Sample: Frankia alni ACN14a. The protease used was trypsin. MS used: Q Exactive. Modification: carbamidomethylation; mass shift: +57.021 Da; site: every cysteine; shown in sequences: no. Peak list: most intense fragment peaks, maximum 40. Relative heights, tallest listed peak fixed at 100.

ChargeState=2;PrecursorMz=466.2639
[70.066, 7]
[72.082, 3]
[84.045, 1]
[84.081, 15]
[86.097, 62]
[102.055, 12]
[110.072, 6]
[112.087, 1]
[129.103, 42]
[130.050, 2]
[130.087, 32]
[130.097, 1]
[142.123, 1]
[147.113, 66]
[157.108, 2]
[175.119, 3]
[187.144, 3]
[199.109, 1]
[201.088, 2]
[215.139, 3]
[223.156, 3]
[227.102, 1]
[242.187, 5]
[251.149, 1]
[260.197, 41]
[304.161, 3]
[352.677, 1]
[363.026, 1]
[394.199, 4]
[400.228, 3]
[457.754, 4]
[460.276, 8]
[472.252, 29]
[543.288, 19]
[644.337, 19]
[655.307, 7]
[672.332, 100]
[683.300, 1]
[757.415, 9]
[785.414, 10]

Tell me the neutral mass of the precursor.
In daltons, 930.513, from (m/z − 1.00728) × 2.

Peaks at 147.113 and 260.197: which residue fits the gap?
A gap of 113.084 fits leucine or isoleucine (L/I), residue mass 113.084.

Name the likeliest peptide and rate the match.
RVTDAEIK, probability 0.99

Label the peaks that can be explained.
72.082 = immonium V, 84.045 = immonium E-18, 84.081 = immonium K-17, 86.097 = immonium L/I, 102.055 = immonium E, 112.087 = immonium R-17, 129.103 = y1-18, 130.087 = y1-17, 147.113 = y1, 201.088 = internal-AE, 242.187 = y2-18, 260.197 = y2, 457.754 = parent-17^2+, 460.276 = y4, 472.252 = b4, 543.288 = b5, 644.337 = a6, 655.307 = b6-17, 672.332 = b6, 757.415 = y7-18, 785.414 = b7

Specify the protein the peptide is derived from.
Proline--tRNA ligase (proS, Q0RBM4), residues 330 to 337.

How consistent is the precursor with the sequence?
-0.2 ppm, based on a calculated m/z of 466.2640.